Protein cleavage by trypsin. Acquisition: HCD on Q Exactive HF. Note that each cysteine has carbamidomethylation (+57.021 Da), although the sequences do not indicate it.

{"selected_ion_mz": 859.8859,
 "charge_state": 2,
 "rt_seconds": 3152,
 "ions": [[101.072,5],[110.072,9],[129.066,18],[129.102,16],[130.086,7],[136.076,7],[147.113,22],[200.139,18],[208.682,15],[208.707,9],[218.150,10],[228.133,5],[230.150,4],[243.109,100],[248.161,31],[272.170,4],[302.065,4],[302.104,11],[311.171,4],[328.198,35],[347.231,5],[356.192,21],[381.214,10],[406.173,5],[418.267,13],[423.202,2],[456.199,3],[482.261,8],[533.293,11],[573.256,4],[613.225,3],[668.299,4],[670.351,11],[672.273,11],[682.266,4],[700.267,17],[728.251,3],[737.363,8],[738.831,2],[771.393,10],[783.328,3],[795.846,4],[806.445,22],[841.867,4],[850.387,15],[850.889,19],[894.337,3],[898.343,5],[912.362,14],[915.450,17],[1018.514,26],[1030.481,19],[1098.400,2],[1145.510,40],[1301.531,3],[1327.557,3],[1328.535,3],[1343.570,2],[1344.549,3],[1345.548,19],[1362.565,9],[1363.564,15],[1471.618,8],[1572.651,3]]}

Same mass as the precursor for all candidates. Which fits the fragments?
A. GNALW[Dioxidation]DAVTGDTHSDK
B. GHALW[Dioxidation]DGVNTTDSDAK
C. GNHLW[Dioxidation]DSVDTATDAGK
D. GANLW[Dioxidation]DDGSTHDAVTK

Answer: D
In terms of matched b and y ions, the counts are 9 for A, 3 for B, 2 for C and 19 for D.

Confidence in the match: 90%
Interpreted peaks: a2 101.072 | imm(H) 110.072 | b2 129.066 | y1-H2O 129.102 | y1-NH3 130.086 | y1 147.113 | int. NL-CO 200.139 | int. NL 228.133 | y2-H2O 230.150 | b3 243.109 | y2 248.161 | a4 328.198 | y3 347.231 | b4 356.192 | y4 418.267 | y5 533.293 | y11^2 573.256 | y6 670.351 | b6-NH3 672.273 | y13^2 738.831 | y7 771.393 | y14^2 795.846 | precursor-H2O^2 850.889 | y9 915.450 | y10 1030.481 | y11 1145.510 | y12-H2O 1345.548 | y12 1363.564 | b14 1471.618 | b15 1572.651